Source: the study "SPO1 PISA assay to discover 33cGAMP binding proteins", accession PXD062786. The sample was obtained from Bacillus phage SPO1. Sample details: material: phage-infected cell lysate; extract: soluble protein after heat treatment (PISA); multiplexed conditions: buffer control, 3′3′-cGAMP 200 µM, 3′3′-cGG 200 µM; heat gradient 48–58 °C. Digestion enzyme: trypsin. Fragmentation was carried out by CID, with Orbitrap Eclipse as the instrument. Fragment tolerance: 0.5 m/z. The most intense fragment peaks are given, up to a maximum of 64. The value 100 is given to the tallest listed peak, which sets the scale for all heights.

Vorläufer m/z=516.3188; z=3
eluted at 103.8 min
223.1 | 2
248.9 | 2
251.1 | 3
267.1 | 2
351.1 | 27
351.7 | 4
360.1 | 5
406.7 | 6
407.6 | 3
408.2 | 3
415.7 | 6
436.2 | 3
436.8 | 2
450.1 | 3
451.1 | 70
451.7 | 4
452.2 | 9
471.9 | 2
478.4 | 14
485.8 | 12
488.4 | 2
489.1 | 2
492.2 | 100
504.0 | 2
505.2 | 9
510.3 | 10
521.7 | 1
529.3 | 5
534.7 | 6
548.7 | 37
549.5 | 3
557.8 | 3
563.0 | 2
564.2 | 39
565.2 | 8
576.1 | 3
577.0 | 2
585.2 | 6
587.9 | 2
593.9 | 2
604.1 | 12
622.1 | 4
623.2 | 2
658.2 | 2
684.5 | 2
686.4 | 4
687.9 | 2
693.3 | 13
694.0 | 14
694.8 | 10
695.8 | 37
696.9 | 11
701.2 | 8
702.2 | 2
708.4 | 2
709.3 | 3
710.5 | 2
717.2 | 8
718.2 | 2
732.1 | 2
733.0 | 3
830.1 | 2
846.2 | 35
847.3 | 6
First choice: [+304.2071]-AEVLEHIK[+304.2071] 0.98
Modifications: a TMTpro tag on the N-terminus and a TMTpro tag on K8
Chemical formula: C58[13C]14H121N13[15N]4O19
Explained intensity: 63%
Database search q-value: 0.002
Precursor neutral mass: 1545.935 Da
Stretches of unproven order: A1-E2
Assigned peaks: 451.1 -> y1 | 564.2 -> y2 | 701.2 -> y3 | 351.1 -> y3(2+) | 415.7 -> y4(2+) | 505.2 -> b2 | 604.1 -> b3 | 717.2 -> b4 | 846.2 -> b5 | 492.2 -> b6(2+) | 548.7 -> b7(2+) | 576.1 -> a3 | 510.3 -> precursor-H2O(3+) | 565.2 -> y2+i | 702.2 -> y3+i | 718.2 -> b4+i | 847.3 -> b5+i